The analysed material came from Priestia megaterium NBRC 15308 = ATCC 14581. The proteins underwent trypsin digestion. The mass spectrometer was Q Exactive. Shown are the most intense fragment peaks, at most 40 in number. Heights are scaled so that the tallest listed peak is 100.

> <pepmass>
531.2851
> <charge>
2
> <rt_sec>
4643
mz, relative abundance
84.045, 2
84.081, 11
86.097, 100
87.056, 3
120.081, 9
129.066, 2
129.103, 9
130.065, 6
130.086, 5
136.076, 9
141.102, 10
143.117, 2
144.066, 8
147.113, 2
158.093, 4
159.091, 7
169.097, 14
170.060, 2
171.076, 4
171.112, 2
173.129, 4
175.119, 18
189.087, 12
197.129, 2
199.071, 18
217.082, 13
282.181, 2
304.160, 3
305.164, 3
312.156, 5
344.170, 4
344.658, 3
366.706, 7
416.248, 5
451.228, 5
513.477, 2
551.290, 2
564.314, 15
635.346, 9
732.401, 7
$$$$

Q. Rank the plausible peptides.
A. DTLPALFER
Estimated probability: 99%

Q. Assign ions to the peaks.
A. 175.119 -> y1, 304.160 -> y2, 451.228 -> y3, 564.314 -> y4, 635.346 -> y5, 732.401 -> y6, 366.706 -> y6^2, 217.082 -> b2, 158.093 -> y1-NH3, 199.071 -> b2-H2O, 312.156 -> b3-H2O, 189.087 -> a2, 141.102 -> int(PA-CO), 169.097 -> int(PA), 282.181 -> int(LPA), 84.045 -> Imm-E-H2O, 86.097 -> Imm-L/I, 120.081 -> Imm-F